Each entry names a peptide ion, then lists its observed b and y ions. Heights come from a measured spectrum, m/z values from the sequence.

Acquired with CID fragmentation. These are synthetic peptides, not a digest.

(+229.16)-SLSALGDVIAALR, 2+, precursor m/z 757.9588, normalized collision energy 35
(288.203 1) y2
(317.202 17) b1
(359.240 2) y3
(430.286 21) b2
(499.803 3) y10²⁺
(517.318 20) b3
(543.361 18) y5
(588.355 27) b4
(642.430 100) y6
(701.440 27) b5
(814.478 32) y8
(873.488 90) b7
(927.562 22) y9
(972.556 23) b8
(998.599 20) y10
(1085.640 46) b9
(1156.677 10) b10
(1198.715 16) y12
(1227.715 10) b11
(1340.799 9) b12

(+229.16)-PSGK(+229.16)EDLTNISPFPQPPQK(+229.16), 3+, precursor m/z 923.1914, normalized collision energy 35
(301.197 3) y3²⁺
(349.724 22) y4²⁺
(376.276 6) y1
(462.279 14) y6²⁺
(479.292 2) b5²⁺
(504.334 6) y2
(535.813 4) y7²⁺
(536.806 29) b6²⁺
(584.340 12) y8²⁺
(593.348 2) b7²⁺
(601.387 12) y3
(627.856 5) y9²⁺
(643.871 5) b8²⁺
(684.398 2) y10²⁺
(698.440 100) y4
(700.893 35) b9²⁺
(741.419 1) y11²⁺
(757.435 42) b10²⁺
(791.943 21) y12²⁺
(800.951 91) b11²⁺
(826.498 2) y5
(828.534 3) b4
(848.485 4) y13²⁺
(849.477 9) b12²⁺
(905.999 6) y14²⁺
(957.577 2) b5
(971.538 3) b14²⁺
(1035.567 53) b15²⁺
(1070.620 8) y7
(1072.604 3) b6
(1084.094 6) b16²⁺
(1167.672 38) y8
(1185.688 2) b7
(1196.649 4) b18²⁺
(1254.704 18) y9
(1286.736 2) b8
(1367.788 1) y10
(1400.779 2) b9
(1513.863 11) b10
(1582.879 6) y12
(1600.895 16) b11
(1695.963 5) y13
(1845.016 9) b13

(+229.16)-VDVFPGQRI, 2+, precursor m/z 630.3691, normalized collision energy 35
(288.203 1) y2
(329.239 15) b1
(444.266 100) b2
(473.283 2) y4
(543.334 28) b3
(564.822 50) b8²⁺
(570.336 23) y5
(690.402 67) b4
(717.404 18) y6
(787.455 2) b5
(816.473 87) y7
(844.477 6) b6
(931.500 33) y8
(972.535 11) b7

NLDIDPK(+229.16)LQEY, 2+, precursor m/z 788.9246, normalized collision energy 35
(228.134 4) b2
(311.124 1) y2
(343.161 18) b3
(439.182 4) y3
(455.266 2) y5²⁺
(456.245 11) b4
(503.792 9) y6²⁺
(513.295 2) b7²⁺
(552.266 5) y4
(561.306 6) y7²⁺
(569.837 2) b8²⁺
(571.272 19) b5
(617.848 5) y8²⁺
(633.866 15) b9²⁺
(668.325 3) b6
(675.361 23) y9²⁺
(698.388 100) b10²⁺
(731.903 4) y10²⁺
(909.524 3) y5
(1006.577 67) y6
(1025.583 8) b7
(1121.604 50) y7
(1138.667 12) b8
(1234.688 10) y8
(1266.725 6) b9
(1349.715 10) y9

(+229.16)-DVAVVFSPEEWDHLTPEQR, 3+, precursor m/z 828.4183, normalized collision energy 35
(303.178 39) y2
(315.664 2) y5²⁺
(345.197 11) b1
(432.220 8) y3
(440.735 16) y7²⁺
(444.266 12) b2
(498.249 4) y8²⁺
(515.303 26) b3
(529.273 100) y4
(591.289 8) y9²⁺
(614.371 63) b4
(630.321 86) y5
(655.810 15) y10²⁺
(713.440 70) b5
(720.331 2) y11²⁺
(743.405 52) y6
(768.857 48) y12²⁺
(812.374 10) y13²⁺
(860.508 39) b6
(870.925 91) b13²⁺
(880.464 37) y7
(885.908 12) y14²⁺
(927.467 73) b14²⁺
(935.442 8) y15²⁺
(947.540 64) b7
(977.991 100) b15²⁺
(984.976 5) y16²⁺
(995.490 28) y8
(1020.495 5) y17²⁺
(1026.517 8) b16²⁺
(1044.593 1) b8
(1070.029 8) y18²⁺
(1091.039 70) b17²⁺
(1155.068 10) b18²⁺
(1173.635 13) b9
(1181.570 15) y9
(1302.678 15) b10
(1310.612 4) y10
(1439.655 2) y11
(1488.757 4) b11
(1536.708 11) y12
(1603.784 21) b12
(1623.740 3) y13

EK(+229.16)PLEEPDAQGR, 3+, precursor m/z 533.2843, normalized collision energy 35
(175.119 7) y1
(232.140 7) y2
(322.162 74) y6²⁺
(349.226 6) b4²⁺
(360.199 6) y3
(386.683 9) y7²⁺
(413.747 28) b5²⁺
(431.236 15) y4
(451.204 7) y8²⁺
(478.269 85) b6²⁺
(487.308 70) b2
(507.746 7) y9²⁺
(526.795 17) b7²⁺
(546.263 11) y5
(556.273 100) y10²⁺
(584.361 6) b3
(619.827 7) b9²⁺
(643.316 98) y6
(683.856 6) b10²⁺
(697.445 9) b4
(712.367 9) b11²⁺
(734.901 4) y11²⁺
(772.358 26) y7
(826.487 6) b5
(901.401 15) y8
(955.530 11) b6

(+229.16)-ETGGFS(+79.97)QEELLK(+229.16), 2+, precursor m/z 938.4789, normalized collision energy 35
(359.213 12) b1
(376.276 100) y1
(460.260 14) b2
(489.360 36) y2
(517.282 9) b3
(574.303 9) b4
(578.297 3) y7²⁺
(602.444 29) y3
(651.831 4) y8²⁺
(680.342 8) y9²⁺
(708.852 13) y10²⁺
(721.372 29) b5
(731.486 35) y4
(759.376 10) y11²⁺
(860.529 74) y5
(988.588 31) y6
(1145.471 14) b8
(1155.586 12) y7
(1274.514 9) b9
(1302.654 12) y8
(1359.676 10) y9
(1387.598 14) b10
(1416.697 6) y10
(1500.682 24) b11
(1517.745 13) y11